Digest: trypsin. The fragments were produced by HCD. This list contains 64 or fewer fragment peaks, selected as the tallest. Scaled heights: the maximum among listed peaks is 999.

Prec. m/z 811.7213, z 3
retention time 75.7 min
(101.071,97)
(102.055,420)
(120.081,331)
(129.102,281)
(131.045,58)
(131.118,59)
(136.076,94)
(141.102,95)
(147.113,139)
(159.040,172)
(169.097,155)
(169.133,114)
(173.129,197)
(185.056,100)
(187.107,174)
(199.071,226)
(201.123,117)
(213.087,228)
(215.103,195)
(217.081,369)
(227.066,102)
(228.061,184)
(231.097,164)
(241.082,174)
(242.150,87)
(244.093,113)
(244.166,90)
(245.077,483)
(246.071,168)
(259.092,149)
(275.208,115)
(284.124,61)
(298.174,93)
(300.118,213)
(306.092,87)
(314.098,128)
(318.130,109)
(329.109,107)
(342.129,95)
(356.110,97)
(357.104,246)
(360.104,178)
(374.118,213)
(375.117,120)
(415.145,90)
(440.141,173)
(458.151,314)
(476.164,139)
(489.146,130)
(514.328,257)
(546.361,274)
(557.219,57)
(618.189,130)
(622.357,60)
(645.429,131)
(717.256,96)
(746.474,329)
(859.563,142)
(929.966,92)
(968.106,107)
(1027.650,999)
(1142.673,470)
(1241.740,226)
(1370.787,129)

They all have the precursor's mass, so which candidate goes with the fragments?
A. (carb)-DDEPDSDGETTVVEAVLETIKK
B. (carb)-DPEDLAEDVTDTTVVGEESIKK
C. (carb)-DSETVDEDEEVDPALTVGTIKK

Answer: C

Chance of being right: 99%
Interpreted peaks: [(1027.650, "y10"), (245.077, "internal-DE"), (1142.673, "y11"), (102.055, "E immonium"), (217.081, "internal-SE"), (746.474, "y7"), (458.151, "b4-H2O"), (129.102, "y1-H2O"), (546.361, "y5"), (514.328, "y10++"), (357.104, "b3-H2O"), (213.087, "internal-DP"), (199.071, "internal-SE-H2O"), (1241.740, "y12"), (374.118, "internal-EDE"), (300.118, "internal-SET-H2O"), (173.129, "internal-TV-CO"), (215.103, "internal-VD"), (228.061, "b2-H2O"), (360.104, "internal-DED"), (241.082, "internal-EE-H2O"), (187.107, "internal-VD-CO"), (159.040, "b1"), (246.071, "b2"), (231.097, "internal-ET"), (169.097, "internal-PA"), (259.092, "internal-EE"), (859.563, "y8"), (147.113, "y1"), (476.164, "b4"), (645.429, "y6"), (489.146, "internal-DEDE"), (1370.787, "y13"), (375.117, "b3"), (201.123, "internal-TV"), (275.208, "y2"), (318.130, "internal-SET"), (227.066, "internal-DE-H2O"), (356.110, "internal-EDE-H2O"), (141.102, "internal-PA-CO"), (929.966, "y17++"), (284.124, "internal-DPA"), (131.045, "a1"), (557.219, "b5-H2O")]